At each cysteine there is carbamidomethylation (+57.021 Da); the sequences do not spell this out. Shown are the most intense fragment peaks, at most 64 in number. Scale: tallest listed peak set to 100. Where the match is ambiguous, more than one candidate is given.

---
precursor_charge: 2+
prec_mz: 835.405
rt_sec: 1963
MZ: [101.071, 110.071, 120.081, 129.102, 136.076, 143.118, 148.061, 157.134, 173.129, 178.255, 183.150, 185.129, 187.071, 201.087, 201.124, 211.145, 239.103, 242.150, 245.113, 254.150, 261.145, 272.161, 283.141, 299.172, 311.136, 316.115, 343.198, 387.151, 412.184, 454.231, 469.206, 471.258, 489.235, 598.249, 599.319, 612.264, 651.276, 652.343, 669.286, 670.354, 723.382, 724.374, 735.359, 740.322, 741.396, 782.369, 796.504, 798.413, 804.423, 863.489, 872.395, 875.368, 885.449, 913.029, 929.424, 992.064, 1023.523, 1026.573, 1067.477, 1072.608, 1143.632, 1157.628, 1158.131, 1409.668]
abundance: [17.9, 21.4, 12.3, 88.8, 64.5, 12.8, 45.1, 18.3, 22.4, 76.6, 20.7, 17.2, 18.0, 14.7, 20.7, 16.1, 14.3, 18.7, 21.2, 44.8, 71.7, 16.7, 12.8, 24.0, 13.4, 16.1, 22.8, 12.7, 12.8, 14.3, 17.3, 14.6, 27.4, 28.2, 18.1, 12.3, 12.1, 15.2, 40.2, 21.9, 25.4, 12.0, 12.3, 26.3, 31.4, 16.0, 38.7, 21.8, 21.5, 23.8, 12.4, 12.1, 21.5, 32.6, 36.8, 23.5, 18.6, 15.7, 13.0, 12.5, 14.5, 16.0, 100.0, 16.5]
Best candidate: GTLAQQAAGPQGEEALE 99%
Modified residues: none; Formula: C69H112N20O28; Backbone bonds with an ion: 10 of 16; Organism: Homo sapiens; Observed mass: 1668.795 Da; Stretches of unproven order: G1-L3, P10-Q11, G12-A15
Interpreted peaks: Imm-Q 101.071; y1 148.061; b3-H2O 254.150; y2 261.145; b3 272.161; internal GPQ 283.141; internal GEE 316.115; b4 343.198; internal GEEA 387.151; internal PQGE 412.184; b5-NH3 454.231; b5 471.258; b6 599.319; internal PQGEEA 612.264; b7-H2O 652.343; b7 670.354; b8-H2O 723.382; b8 741.396; b9 798.413; y8 872.395; y9 929.424; b11 1023.523; b15 1409.668

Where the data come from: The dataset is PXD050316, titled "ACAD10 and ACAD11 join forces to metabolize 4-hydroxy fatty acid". Species: Homo sapiens. The study examines how ACAD10 and ACAD11 metabolize 4-hydroxy fatty acids and how ACAD10 is internally cleaved during maturation. This dataset contains proteomic analysis of HA-tagged ACAD10 pulled down from HepG2 cells, used to map the internal cleavage site of ACAD10 by searching with trypsin or GluC (semi-specific) digestion settings. Recorded for this sample: material: cell lysate affinity pull-down; extract: anti-HA pull-down. The proteins were cleaved with Glu-C. Fragment spectra were generated by HCD and measured on Orbitrap Fusion Lumos.